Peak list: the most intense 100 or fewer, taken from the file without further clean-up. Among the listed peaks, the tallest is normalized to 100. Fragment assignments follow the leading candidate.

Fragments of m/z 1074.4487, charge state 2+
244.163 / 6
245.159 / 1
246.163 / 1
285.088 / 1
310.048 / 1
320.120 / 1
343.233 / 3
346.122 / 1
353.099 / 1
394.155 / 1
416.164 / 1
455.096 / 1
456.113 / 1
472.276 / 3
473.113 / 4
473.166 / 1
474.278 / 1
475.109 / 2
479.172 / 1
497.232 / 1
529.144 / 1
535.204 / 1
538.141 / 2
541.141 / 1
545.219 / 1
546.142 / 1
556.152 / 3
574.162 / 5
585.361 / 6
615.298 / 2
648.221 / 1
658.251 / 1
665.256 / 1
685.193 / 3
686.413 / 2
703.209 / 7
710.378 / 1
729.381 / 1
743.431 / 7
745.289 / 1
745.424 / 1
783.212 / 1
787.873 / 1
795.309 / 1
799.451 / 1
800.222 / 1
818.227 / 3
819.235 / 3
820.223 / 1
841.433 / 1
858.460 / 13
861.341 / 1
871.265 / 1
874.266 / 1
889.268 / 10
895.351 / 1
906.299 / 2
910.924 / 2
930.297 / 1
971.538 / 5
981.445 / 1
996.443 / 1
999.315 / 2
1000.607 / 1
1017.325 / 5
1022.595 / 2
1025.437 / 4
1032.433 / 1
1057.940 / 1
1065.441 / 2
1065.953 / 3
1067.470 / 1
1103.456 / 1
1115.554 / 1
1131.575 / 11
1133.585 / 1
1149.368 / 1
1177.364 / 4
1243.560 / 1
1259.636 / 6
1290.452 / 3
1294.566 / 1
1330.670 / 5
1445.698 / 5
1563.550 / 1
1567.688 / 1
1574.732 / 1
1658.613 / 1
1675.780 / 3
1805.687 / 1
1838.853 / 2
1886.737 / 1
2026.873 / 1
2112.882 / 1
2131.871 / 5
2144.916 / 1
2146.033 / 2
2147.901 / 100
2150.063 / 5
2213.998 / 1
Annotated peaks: y2 +PK at 244.163; y3 +V at 343.233; y4 +E at 472.276; y5 +I at 585.361; y6 +T at 686.413; y7 +G at 743.431; y8 +D at 858.460; y9 +I at 971.538; y10 +C[Carbamidomethyl] at 1131.575; y11 +Q at 1259.636; y12 +A at 1330.670; y13 +D at 1445.698; y14 +E at 1574.732; y14 2+ at 787.873; y15 +T at 1675.780; y16 +Y at 1838.853; b2 +C[Cysteinyl]S at 310.048; b3 +Y at 473.113; b4 +T at 574.162; b5 +E at 703.209; b6 +D at 818.227; b7 +A at 889.268; b8 +Q at 1017.325; b9 +C[Carbamidomethyl] at 1177.364; b10 +I at 1290.452; b13 +DGT at 1563.550; b15 +IE at 1805.687; y8-NH3 at 841.433; y16-H2O 2+ at 910.924; b4-H2O at 556.152; b5-H2O at 685.193; b6-H2O at 800.222; b7-H2O at 871.265; b8-H2O at 999.315; b14-H2O at 1658.613; b16-H2O at 1886.737; a9 at 1149.368; prec-H2O 2+ at 1065.441; prec at 2147.901; int(TED) at 346.122
ID: C[Cysteinyl]SYTEDAQC[Carbamidomethyl]IDGTIEVPK, probability 85%
Chemical formula: C87H138N22O35S3; Mass error: -1.3 ppm; Bond coverage: 15 of 17

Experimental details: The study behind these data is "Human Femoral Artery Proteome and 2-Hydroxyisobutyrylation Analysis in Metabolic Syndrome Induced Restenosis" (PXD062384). Sample species: Homo sapiens. The peptides result from digestion with trypsin. Data were collected on timsTOF Pro. Processing: isotope clusters collapsed and converted to charge 1; other peaks left as measured.